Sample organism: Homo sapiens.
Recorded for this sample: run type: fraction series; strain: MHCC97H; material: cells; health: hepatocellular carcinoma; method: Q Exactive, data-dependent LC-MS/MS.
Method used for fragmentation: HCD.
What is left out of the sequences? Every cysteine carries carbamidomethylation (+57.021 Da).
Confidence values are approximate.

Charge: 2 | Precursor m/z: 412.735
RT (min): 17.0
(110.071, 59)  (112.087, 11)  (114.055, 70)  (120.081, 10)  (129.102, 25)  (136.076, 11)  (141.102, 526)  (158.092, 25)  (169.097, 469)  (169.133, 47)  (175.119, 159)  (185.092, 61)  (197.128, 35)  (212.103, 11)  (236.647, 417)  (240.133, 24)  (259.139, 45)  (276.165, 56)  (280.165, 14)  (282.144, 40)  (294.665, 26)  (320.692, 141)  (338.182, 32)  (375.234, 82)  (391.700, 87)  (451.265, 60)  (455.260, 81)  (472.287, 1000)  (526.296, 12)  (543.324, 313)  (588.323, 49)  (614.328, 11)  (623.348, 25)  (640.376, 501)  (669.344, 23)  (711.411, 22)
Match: [Acetyl]-AAPAPVTR
P(correct): 99%
Chemical formula: C36H61N11O11
Calculated mass: 823.4552 Da
Explained intensity: 91%
Cleavages seen: 7 of 7
Protein: Peroxiredoxin-like 2C (PRXL2C, Q7RTV5)
Position in protein: 2-9
Taxon: Homo sapiens
Precursor neutral mass: 823.455 Da
Order not shown by the fragments: none
Ions assigned:
y1	175.119
y2	276.165
y3	375.234
y4	472.287
y4 2+	236.647
y5	543.324
y6	640.376
y6 2+	320.692
y7	711.411
b1	114.055
b2	185.092
b3	282.144
y1-NH3	158.092
y2-NH3	259.139
y4-NH3	455.260
y5-NH3	526.296
y6-NH3	623.348
int(AP-CO)	141.102
int(AP)	169.097
int(PV-CO)	169.133
int(PV)	197.128
int(APA)	240.133
Imm-R-NH3	112.087